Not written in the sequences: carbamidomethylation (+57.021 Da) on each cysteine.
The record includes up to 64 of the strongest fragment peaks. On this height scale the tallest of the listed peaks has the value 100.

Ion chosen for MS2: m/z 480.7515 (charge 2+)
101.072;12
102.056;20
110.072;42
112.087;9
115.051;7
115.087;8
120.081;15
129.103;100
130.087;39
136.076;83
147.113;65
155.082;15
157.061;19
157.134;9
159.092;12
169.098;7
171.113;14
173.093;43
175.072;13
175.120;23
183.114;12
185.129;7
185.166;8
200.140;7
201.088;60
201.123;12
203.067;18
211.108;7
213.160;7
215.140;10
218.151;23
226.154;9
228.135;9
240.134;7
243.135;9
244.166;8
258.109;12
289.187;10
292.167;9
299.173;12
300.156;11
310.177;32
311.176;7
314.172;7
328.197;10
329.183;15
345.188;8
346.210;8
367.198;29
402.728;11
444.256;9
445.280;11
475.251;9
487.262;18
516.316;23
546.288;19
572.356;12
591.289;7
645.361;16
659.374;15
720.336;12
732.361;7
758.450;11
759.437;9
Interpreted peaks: 147.113 -> y1; 218.151 -> y2; 346.210 -> y3; 445.280 -> y4; 516.316 -> y5; 645.361 -> y6; 758.450 -> y7; 203.067 -> b2; 129.103 -> y1-H2O; 130.087 -> y1-NH3; 200.140 -> y2-H2O; 201.123 -> y2-NH3; 328.197 -> y3-H2O; 329.183 -> y3-NH3; 175.072 -> a2; 299.173 -> AVQ internal; 300.156 -> EAV internal; 314.172 -> LEA internal; 101.072 -> immonium Q; 102.056 -> immonium E
Candidate: SDLEAVQAK
Est. probability: 0.99
Other candidates: n/a
Mods: none
Chemical formula: C40H69N11O16
Error: -4.1 ppm
Matched intensity: 39%
Bonds covered: 7 of 8
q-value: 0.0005
Source protein: ELK domain-containing protein (NCU04826, Q7S6K9)
Position in protein: 1059-1067
Protein's organism: Neurospora crassa
Observed mass: 959.488 Da

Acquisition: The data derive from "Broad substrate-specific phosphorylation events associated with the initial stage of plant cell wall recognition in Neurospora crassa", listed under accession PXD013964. The sample is from Neurospora crassa. The sample: strain: FGSC 2489; genotype: wild type; medium: Vogel's salts, pre-grown on 2% sucrose; treatment: D-xylose; dose: 2 mM; time: 2 minute. Proteins were subjected to digestion with trypsin. Note that the instrument was Q Exactive.